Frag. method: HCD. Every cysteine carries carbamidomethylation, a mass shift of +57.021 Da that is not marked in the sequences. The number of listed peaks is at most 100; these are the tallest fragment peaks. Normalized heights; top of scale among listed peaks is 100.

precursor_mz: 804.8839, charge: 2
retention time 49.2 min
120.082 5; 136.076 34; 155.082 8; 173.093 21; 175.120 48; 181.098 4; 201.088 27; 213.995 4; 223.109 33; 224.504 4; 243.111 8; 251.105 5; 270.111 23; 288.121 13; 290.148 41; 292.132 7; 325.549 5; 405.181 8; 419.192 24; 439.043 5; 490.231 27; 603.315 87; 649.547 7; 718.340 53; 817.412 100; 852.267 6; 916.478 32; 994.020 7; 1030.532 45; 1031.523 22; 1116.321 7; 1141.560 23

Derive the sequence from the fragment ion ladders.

Neutral mass 1607.753 Da (precursor m/z 804.8839, 2+).

y-ion series, C-terminus onward, starting at 19.018 (water plus a proton):
y1 175.120: +156.102 = R
y2 290.148: +115.028 = D
y3 419.192: +129.044 = E
y4 490.231: +71.039 = A
y5 603.315: +113.084 = L/I
y6 718.340: +115.025 = D
y7 817.412: +99.072 = V
y8 916.478: +99.066 = V
y9 1030.532: +114.054 = N
Last y -> MH+ (whole peptide): 578.23 = an open gap

b fragments, read from the N-terminus, starting with one proton (1.007):
b2 201.088: +200.081 = a gap that fits A + E (order open)
b3 288.121: +87.033 = S

Given the precursor mass, the b ion at 288.121 and the y ion at 1030.532 break bonds that are 291.11 apart: a gap that fits Q + Y (order open)

Combined: [200.081 Da]S[291.11 Da]NVVDLAEDR. These steps give only the mass of each gap. I and L are not distinguished.

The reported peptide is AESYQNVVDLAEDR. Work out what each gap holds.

AE accounts for the 200.081 gap (calc. 200.080).
YQ accounts for the 291.11 gap (calc. 291.122).
Whole peptide: calculated 1607.743 Da, measured 1607.753.

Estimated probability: 99%
Peak assignments: 136.076 = imm. Y; 173.093 = a2; 175.120 = y1; 201.088 = b2; 223.109 = int SY-CO; 243.111 = int QN; 251.105 = int SY; 270.111 = b3-H2O; 288.121 = b3; 290.148 = y2; 292.132 = int YQ; 419.192 = y3; 490.231 = y4; 603.315 = y5; 718.340 = y6; 817.412 = y7; 916.478 = y8; 1030.532 = y9; 1141.560 = y10-NH3